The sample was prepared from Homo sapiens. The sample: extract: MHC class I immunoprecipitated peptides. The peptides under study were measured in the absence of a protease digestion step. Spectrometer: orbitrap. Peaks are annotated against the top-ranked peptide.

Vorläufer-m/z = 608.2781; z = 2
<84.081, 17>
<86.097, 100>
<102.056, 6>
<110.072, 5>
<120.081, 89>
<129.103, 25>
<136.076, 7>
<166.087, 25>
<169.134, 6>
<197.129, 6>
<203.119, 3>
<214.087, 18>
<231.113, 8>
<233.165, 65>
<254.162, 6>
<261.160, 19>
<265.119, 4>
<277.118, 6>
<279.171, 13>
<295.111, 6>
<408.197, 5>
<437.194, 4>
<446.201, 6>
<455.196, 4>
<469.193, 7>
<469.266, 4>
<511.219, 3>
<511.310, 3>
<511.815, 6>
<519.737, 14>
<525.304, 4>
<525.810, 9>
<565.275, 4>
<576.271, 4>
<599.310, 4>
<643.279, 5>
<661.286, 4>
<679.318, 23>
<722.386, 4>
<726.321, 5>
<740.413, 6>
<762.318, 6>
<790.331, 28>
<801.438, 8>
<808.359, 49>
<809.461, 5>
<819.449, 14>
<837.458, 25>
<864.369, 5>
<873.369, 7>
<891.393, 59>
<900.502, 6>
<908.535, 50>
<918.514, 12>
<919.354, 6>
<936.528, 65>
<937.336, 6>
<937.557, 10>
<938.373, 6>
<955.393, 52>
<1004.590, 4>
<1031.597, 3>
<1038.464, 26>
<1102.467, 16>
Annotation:
m/z 166.087: y1 +F
m/z 565.275: y4 +RNE
m/z 679.318: y5 +N
m/z 808.359: y6 +E
m/z 955.393: y7 +M[Oxidation]
m/z 1102.467: y8 +F
m/z 261.160: b2 +IF
m/z 408.197: b3 +M[Oxidation]
m/z 277.118: y2-H2O
m/z 891.393: y7-CH4SO
m/z 938.373: y7-NH3
m/z 469.193: y7-H2O^2+
m/z 1038.464: y8-CH4SO
m/z 233.165: a2
m/z 295.111: FM[Oxidation] internal
m/z 86.097: Imm-L/I
m/z 102.056: Imm-E
m/z 120.081: Imm-F
Ranking: {"IFM[Oxidation]ENRNEF": 0.99}
Elemental formula: C53H78N14O17S
Theoretical neutral mass: 1214.5390 Da
Bonds covered: 6 of 8
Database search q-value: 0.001
Protein match: Long-chain fatty acid transport protein 4 (SLC27A4, Q6P1M0)
Residues: 131-139
Protein's organism: Homo sapiens
Order taken from the database: R6-E8